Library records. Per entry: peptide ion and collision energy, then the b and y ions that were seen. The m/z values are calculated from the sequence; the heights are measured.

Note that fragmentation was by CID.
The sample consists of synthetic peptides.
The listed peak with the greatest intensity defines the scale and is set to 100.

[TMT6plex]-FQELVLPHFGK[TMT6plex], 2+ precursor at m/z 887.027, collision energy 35
moz=376.276, relInt=7, ann=y1
moz=377.239, relInt=6, ann=b1
moz=433.297, relInt=15, ann=y2
moz=505.297, relInt=7, ann=b2
moz=580.366, relInt=19, ann=y3
moz=597.348, relInt=1, ann=b8(2+)
moz=634.340, relInt=23, ann=b3
moz=634.882, relInt=8, ann=y9(2+)
moz=670.882, relInt=1, ann=b9(2+)
moz=698.911, relInt=1, ann=y10(2+)
moz=699.393, relInt=2, ann=b10(2+)
moz=717.424, relInt=13, ann=y4
moz=747.424, relInt=31, ann=b4
moz=814.477, relInt=100, ann=y5
moz=846.492, relInt=58, ann=b5
moz=927.561, relInt=24, ann=y6
moz=959.576, relInt=65, ann=b6
moz=1026.630, relInt=12, ann=y7
moz=1056.629, relInt=1, ann=b7
moz=1139.714, relInt=9, ann=y8
moz=1193.688, relInt=5, ann=b8
moz=1268.756, relInt=4, ann=y9
moz=1340.756, relInt=3, ann=b9
moz=1396.815, relInt=2, ann=y10
moz=1397.778, relInt=3, ann=b10

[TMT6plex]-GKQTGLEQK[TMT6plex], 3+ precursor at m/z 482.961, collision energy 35
moz=252.671, relInt=10, ann=y2(2+)
moz=272.176, relInt=4, ann=b3(2+)
moz=287.192, relInt=1, ann=b1
moz=317.192, relInt=23, ann=y3(2+)
moz=322.700, relInt=10, ann=b4(2+)
moz=351.211, relInt=8, ann=b5(2+)
moz=373.734, relInt=14, ann=y4(2+)
moz=376.276, relInt=80, ann=y1
moz=402.245, relInt=11, ann=y5(2+)
moz=407.753, relInt=63, ann=b6(2+)
moz=415.287, relInt=18, ann=b2
moz=452.769, relInt=27, ann=y6(2+)
moz=472.274, relInt=90, ann=b7(2+)
moz=504.334, relInt=100, ann=y2
moz=516.798, relInt=7, ann=y7(2+)
moz=536.303, relInt=73, ann=b8(2+)
moz=543.345, relInt=18, ann=b3
moz=580.845, relInt=3, ann=y8(2+)
moz=633.377, relInt=59, ann=y3
moz=644.393, relInt=15, ann=b4
moz=701.414, relInt=11, ann=b5
moz=746.461, relInt=7, ann=y4
moz=803.482, relInt=7, ann=y5
moz=814.498, relInt=19, ann=b6
moz=904.530, relInt=1, ann=y6
moz=943.541, relInt=5, ann=b7

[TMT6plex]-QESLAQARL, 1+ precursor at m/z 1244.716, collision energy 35
moz=358.229, relInt=3, ann=b1
moz=359.240, relInt=1, ann=y3
moz=487.271, relInt=13, ann=b2
moz=558.336, relInt=4, ann=y5
moz=574.303, relInt=16, ann=b3
moz=671.420, relInt=4, ann=y6
moz=687.387, relInt=24, ann=b4
moz=758.425, relInt=100, ann=b5
moz=886.483, relInt=57, ann=b6
moz=887.495, relInt=9, ann=y8
moz=957.520, relInt=40, ann=b7
moz=1113.621, relInt=56, ann=b8

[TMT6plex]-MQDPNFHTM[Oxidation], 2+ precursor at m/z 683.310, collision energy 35
moz=267.101, relInt=5, ann=y2
moz=361.211, relInt=2, ann=b1
moz=404.160, relInt=6, ann=y3
moz=489.269, relInt=2, ann=b2
moz=503.208, relInt=3, ann=y8(2+)
moz=550.263, relInt=17, ann=b7(2+)
moz=551.228, relInt=8, ann=y4
moz=600.787, relInt=68, ann=b8(2+)
moz=604.296, relInt=100, ann=b3
moz=665.271, relInt=16, ann=y5
moz=762.324, relInt=55, ann=y6
moz=815.392, relInt=8, ann=b5
moz=877.351, relInt=1, ann=y7
moz=962.460, relInt=27, ann=b6
moz=1005.409, relInt=1, ann=y8
moz=1099.519, relInt=14, ann=b7
moz=1200.567, relInt=2, ann=b8

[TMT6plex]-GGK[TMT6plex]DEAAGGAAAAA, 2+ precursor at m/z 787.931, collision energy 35
moz=544.311, relInt=5, ann=b7(2+)
moz=572.822, relInt=3, ann=b8(2+)
moz=601.333, relInt=8, ann=b9(2+)
moz=636.851, relInt=33, ann=b10(2+)
moz=672.370, relInt=66, ann=b11(2+)
moz=707.888, relInt=100, ann=b12(2+)
moz=743.407, relInt=49, ann=b13(2+)
moz=759.363, relInt=1, ann=y10
moz=816.498, relInt=9, ann=b4
moz=945.541, relInt=2, ann=b5
moz=1016.578, relInt=2, ann=b6
moz=1087.615, relInt=3, ann=b7

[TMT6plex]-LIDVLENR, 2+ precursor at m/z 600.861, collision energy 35
moz=175.119, relInt=2, ann=y1
moz=289.162, relInt=36, ann=y2
moz=315.682, relInt=6, ann=y5(2+)
moz=343.254, relInt=14, ann=b1
moz=418.204, relInt=1, ann=y3
moz=456.338, relInt=10, ann=b2
moz=531.289, relInt=4, ann=y4
moz=571.365, relInt=100, ann=b3
moz=630.357, relInt=83, ann=y5
moz=670.434, relInt=17, ann=b4
moz=745.384, relInt=12, ann=y6
moz=783.518, relInt=23, ann=b5
moz=858.468, relInt=18, ann=y7
moz=912.560, relInt=57, ann=b6
moz=1026.603, relInt=9, ann=b7

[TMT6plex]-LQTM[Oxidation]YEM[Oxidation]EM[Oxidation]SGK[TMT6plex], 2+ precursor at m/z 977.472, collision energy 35
moz=343.254, relInt=29, ann=b1
moz=376.276, relInt=16, ann=y1
moz=433.297, relInt=27, ann=y2
moz=471.313, relInt=31, ann=b2
moz=472.225, relInt=7, ann=y6(2+)
moz=520.329, relInt=38, ann=y3
moz=572.361, relInt=24, ann=b3
moz=618.278, relInt=4, ann=y8(2+)
moz=667.365, relInt=29, ann=y4
moz=691.796, relInt=4, ann=y9(2+)
moz=719.396, relInt=27, ann=b4
moz=742.319, relInt=7, ann=y10(2+)
moz=796.407, relInt=22, ann=y5
moz=806.349, relInt=7, ann=y11(2+)
moz=882.459, relInt=100, ann=b5
moz=943.443, relInt=33, ann=y6
moz=1011.502, relInt=53, ann=b6
moz=1072.485, relInt=20, ann=y7
moz=1158.537, relInt=16, ann=b7
moz=1235.549, relInt=22, ann=y8
moz=1287.580, relInt=24, ann=b8
moz=1382.584, relInt=13, ann=y9
moz=1434.615, relInt=7, ann=b9
moz=1483.632, relInt=29, ann=y10
moz=1521.647, relInt=11, ann=b10
moz=1578.669, relInt=4, ann=b11
moz=1611.690, relInt=16, ann=y11

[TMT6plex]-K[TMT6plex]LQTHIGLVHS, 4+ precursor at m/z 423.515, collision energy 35
moz=243.109, relInt=6, ann=y2
moz=288.496, relInt=1, ann=y8(3+)
moz=294.218, relInt=4, ann=b1(2+)
moz=313.187, relInt=8, ann=y6(2+)
moz=331.182, relInt=6, ann=y9(3+)
moz=342.177, relInt=16, ann=y3
moz=350.760, relInt=14, ann=b2(2+)
moz=356.231, relInt=44, ann=b5(3+)
moz=368.877, relInt=3, ann=y10(3+)
moz=381.716, relInt=6, ann=y7(2+)
moz=393.925, relInt=40, ann=b6(3+)
moz=412.932, relInt=36, ann=b7(3+)
moz=414.789, relInt=42, ann=b3(2+)
moz=432.240, relInt=1, ann=y8(2+)
moz=450.627, relInt=60, ann=b8(3+)
moz=455.261, relInt=3, ann=y4
moz=465.313, relInt=37, ann=b4(2+)
moz=483.650, relInt=100, ann=b9(3+)
moz=496.270, relInt=19, ann=y9(2+)
moz=512.283, relInt=52, ann=y5
moz=529.336, relInt=32, ann=b10(3+)
moz=533.842, relInt=84, ann=b5(2+)
moz=587.428, relInt=1, ann=b1
moz=590.384, relInt=2, ann=b6(2+)
moz=618.895, relInt=6, ann=b7(2+)
moz=625.367, relInt=13, ann=y6
moz=675.437, relInt=18, ann=b8(2+)
moz=724.971, relInt=12, ann=b9(2+)

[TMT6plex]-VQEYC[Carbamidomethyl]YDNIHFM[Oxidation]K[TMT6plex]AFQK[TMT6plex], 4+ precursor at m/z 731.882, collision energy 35
moz=329.239, relInt=7, ann=b1
moz=376.276, relInt=29, ann=y1
moz=457.297, relInt=7, ann=b2
moz=504.334, relInt=64, ann=y2
moz=540.352, relInt=21, ann=y5(2+)
moz=541.986, relInt=7, ann=y9(3+)
moz=580.001, relInt=43, ann=y10(3+)
moz=586.340, relInt=36, ann=b3
moz=613.870, relInt=29, ann=y6(2+)
moz=618.343, relInt=7, ann=y11(3+)
moz=651.403, relInt=29, ann=y3
moz=687.404, relInt=100, ann=y7(2+)
moz=722.440, relInt=36, ann=y4
moz=749.403, relInt=29, ann=b4
moz=755.934, relInt=86, ann=y8(2+)
moz=758.708, relInt=21, ann=b14(3+)
moz=776.359, relInt=43, ann=b10(2+)
moz=780.395, relInt=29, ann=y14(3+)
moz=807.731, relInt=21, ann=b15(3+)
moz=812.476, relInt=7, ann=y9(2+)
moz=849.893, relInt=14, ann=b11(2+)
moz=850.417, relInt=14, ann=b16(3+)
moz=866.096, relInt=14, ann=y16(3+)
moz=869.497, relInt=14, ann=y10(2+)
moz=909.434, relInt=36, ann=b5
moz=923.411, relInt=64, ann=b12(2+)
moz=927.011, relInt=14, ann=y11(2+)
moz=1008.542, relInt=14, ann=y12(2+)
moz=1072.497, relInt=7, ann=b6
moz=1088.558, relInt=7, ann=y13(2+)
moz=1187.524, relInt=36, ann=b7
moz=1301.567, relInt=21, ann=b8
moz=1414.651, relInt=29, ann=b9

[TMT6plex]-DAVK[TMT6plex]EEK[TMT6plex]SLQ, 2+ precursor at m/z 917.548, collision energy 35
moz=345.197, relInt=20, ann=b1
moz=416.234, relInt=4, ann=b2
moz=417.250, relInt=2, ann=y5(2+)
moz=501.305, relInt=1, ann=b5(2+)
moz=515.303, relInt=4, ann=b3
moz=565.827, relInt=2, ann=b6(2+)
moz=660.400, relInt=5, ann=y7(2+)
moz=704.450, relInt=10, ann=y4
moz=709.935, relInt=4, ann=y8(2+)
moz=744.455, relInt=23, ann=b7(2+)
moz=745.453, relInt=100, ann=y9(2+)
moz=787.971, relInt=39, ann=b8(2+)
moz=833.493, relInt=12, ann=y5
moz=844.513, relInt=96, ann=b9(2+)
moz=872.561, relInt=16, ann=b4
moz=962.536, relInt=5, ann=y6
moz=1001.603, relInt=10, ann=b5
moz=1130.646, relInt=12, ann=b6
moz=1319.793, relInt=5, ann=y7
moz=1418.862, relInt=2, ann=y8
moz=1489.899, relInt=7, ann=y9

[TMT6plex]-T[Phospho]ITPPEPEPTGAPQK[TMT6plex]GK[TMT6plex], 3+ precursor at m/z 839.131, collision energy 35
moz=376.276, relInt=3, ann=y1
moz=411.184, relInt=4, ann=b1
moz=433.297, relInt=1, ann=y2
moz=508.337, relInt=14, ann=y5(2+)
moz=524.268, relInt=2, ann=b2
moz=543.855, relInt=1, ann=y6(2+)
moz=572.366, relInt=3, ann=y7(2+)
moz=622.890, relInt=1, ann=y8(2+)
moz=625.316, relInt=4, ann=b3
moz=671.416, relInt=36, ann=y9(2+)
moz=784.464, relInt=40, ann=y11(2+)
moz=790.555, relInt=8, ann=y3
moz=819.422, relInt=2, ann=b5
moz=897.512, relInt=7, ann=y13(2+)
moz=946.038, relInt=100, ann=y14(2+)
moz=948.464, relInt=11, ann=b6
moz=996.562, relInt=16, ann=y15(2+)
moz=1015.666, relInt=11, ann=y5
moz=1053.104, relInt=12, ann=y16(2+)
moz=1143.725, relInt=3, ann=y7
moz=1174.559, relInt=7, ann=b8
moz=1341.825, relInt=2, ann=y9